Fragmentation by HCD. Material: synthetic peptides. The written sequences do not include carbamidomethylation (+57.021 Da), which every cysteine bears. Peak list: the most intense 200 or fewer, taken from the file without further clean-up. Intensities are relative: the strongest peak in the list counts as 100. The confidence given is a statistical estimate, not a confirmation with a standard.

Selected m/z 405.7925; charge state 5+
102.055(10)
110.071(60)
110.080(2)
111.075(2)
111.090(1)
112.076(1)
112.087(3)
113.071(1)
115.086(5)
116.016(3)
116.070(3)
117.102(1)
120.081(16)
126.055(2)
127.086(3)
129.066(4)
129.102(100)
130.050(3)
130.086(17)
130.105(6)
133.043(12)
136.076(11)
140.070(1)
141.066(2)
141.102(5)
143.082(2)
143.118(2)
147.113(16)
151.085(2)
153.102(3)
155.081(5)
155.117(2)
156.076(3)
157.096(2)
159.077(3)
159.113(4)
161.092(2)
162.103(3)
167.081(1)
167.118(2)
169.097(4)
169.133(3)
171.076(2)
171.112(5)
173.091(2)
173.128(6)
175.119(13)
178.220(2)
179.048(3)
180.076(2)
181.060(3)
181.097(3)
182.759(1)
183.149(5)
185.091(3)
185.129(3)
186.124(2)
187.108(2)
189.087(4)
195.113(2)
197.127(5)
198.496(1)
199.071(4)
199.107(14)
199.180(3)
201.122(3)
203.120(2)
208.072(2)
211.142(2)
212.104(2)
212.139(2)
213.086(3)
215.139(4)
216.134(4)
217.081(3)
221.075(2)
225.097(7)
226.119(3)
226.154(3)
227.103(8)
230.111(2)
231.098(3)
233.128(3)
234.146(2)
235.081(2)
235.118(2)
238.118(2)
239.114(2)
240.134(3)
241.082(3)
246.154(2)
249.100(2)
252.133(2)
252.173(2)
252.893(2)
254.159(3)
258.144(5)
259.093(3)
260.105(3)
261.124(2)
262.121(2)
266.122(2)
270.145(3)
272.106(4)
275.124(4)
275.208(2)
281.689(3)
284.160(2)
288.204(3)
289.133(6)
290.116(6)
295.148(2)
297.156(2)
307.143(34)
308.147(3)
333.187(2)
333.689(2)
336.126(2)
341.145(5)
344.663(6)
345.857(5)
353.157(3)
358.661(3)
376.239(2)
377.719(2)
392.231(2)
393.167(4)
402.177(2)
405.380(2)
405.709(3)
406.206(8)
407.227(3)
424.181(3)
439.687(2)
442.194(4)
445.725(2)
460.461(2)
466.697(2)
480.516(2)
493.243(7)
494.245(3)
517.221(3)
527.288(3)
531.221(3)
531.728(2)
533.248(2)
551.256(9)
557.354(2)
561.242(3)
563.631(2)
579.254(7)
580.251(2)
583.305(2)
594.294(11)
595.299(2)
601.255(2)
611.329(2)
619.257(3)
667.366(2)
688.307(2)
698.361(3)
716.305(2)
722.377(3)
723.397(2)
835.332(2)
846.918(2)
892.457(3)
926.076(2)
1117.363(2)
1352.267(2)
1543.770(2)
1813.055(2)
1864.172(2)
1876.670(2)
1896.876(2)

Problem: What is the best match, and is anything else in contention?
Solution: PENTHHSEEELKTSVCK (prob. 0.99)

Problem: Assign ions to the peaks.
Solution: 102.06 (imm. E), 110.07 (imm. H), 111.08 (imm. H M+1), 129.10 (y(1)-H2O), 130.09 (y(1)-NH3), 130.11 (y(1)-H2O M+1), 133.04 (imm. C(cam)), 147.11 (y(1)), 199.11 (a(2)), 227.10 (b(2)), 238.12 (y(4)-H2O(2+)), 289.13 (y(5)-NH3(2+)), 290.12 (y(2)-NH3), 307.14 (y(2)), 308.15 (y(2) M+1), 341.15 (b(3)), 353.16 (int NTH), 358.66 (b(6)(2+)), 393.17 (b(7)-H2O(2+)), 402.18 (b(7)(2+)), 424.18 (b(4)-H2O), 442.19 (b(4)), 466.70 (b(8)(2+)), 493.24 (y(4)), 494.25 (y(4) M+1), 531.22 (b(9)(2+)), 551.26 (a(5)), 561.24 (b(5)-H2O), 579.25 (b(5)), 594.29 (y(5)), 595.30 (y(5) M+1), 716.31 (b(6)), 722.38 (y(6))

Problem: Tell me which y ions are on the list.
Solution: y1, y2, y4, y5 and y6.

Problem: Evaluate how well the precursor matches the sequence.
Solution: Error in ppm: -0.4 (calculated m/z 405.7927).